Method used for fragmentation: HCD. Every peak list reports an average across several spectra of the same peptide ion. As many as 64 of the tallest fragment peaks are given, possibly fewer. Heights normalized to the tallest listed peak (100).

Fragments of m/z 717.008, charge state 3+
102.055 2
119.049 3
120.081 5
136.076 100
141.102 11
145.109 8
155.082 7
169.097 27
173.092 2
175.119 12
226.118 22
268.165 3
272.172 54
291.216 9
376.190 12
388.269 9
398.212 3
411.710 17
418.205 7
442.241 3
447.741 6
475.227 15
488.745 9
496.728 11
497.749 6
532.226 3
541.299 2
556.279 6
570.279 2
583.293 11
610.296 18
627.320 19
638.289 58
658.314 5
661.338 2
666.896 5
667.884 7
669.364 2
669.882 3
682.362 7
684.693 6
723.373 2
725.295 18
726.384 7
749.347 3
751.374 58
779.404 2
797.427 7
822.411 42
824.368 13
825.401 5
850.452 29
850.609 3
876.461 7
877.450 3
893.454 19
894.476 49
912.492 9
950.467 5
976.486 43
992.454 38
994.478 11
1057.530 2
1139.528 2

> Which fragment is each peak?
y(1) 175.119; y(2) 272.172; y(6) 725.295; y(7) 824.368; y(9) 992.454; y(9)++ 496.728; b(3) 418.205; b(4) 475.227; b(5) 638.289; b(6) 751.374; b(7) 822.411; b(8) 893.454; y(4)-H3PO4 442.241; y(6)-H3PO4 627.320; y(7)-H3PO4 726.384; y(8)-H3PO4 797.427; y(9)-H3PO4 894.476; y(9)-H3PO4++ 447.741; b(9)-H2O 976.486; a(5) 610.296; a(6) 723.373; PA-CO internal 141.102; AT-H2O internal 155.082; PA internal 169.097; AT internal 173.092; PAV internal 268.165; Imm-E 102.055; Imm-Y 136.076; whole tag 145.109

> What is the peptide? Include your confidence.
  [iTRAQ4plex]-GSEGYLAATYPAVGQTS[Phospho]PR (confidence 95%)